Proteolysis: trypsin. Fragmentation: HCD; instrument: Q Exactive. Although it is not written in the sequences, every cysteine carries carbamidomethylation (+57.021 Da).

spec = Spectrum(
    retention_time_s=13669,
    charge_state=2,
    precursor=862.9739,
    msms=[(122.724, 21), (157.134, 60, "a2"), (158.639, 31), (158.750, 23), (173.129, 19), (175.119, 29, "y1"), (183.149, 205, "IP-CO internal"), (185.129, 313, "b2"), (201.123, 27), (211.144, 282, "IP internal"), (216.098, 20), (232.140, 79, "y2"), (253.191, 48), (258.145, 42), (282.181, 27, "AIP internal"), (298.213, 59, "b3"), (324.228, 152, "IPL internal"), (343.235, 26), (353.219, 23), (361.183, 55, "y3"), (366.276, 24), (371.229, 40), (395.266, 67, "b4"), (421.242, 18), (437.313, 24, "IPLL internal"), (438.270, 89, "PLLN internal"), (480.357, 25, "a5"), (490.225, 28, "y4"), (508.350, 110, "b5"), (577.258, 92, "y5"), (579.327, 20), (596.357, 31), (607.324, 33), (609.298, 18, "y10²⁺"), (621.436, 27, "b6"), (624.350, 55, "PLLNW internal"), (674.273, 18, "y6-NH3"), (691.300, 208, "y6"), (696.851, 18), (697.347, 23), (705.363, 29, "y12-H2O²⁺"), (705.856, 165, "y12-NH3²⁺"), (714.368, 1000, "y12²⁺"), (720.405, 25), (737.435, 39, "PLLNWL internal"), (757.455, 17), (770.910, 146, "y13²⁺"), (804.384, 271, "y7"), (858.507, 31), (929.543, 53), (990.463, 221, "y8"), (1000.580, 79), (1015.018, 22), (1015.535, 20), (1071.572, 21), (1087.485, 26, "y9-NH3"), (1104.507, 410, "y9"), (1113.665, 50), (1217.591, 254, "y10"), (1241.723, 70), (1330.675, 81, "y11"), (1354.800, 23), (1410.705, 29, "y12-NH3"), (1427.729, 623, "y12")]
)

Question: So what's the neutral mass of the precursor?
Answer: 1723.933 Da. Working: subtract the proton mass 1.00728 from the m/z, then multiply by 2.

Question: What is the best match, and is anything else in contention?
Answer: LAIPLLNWLNSEEGR, 0.99
Looks chimeric with: SIGLIQLAATADLIGLR (2+), giving b2 201.123, b3 258.145, b4 371.229, y7 757.455, y8 858.507, y9 929.543, y10 1000.580, y11 1113.665, y12 1241.723, y13 1354.800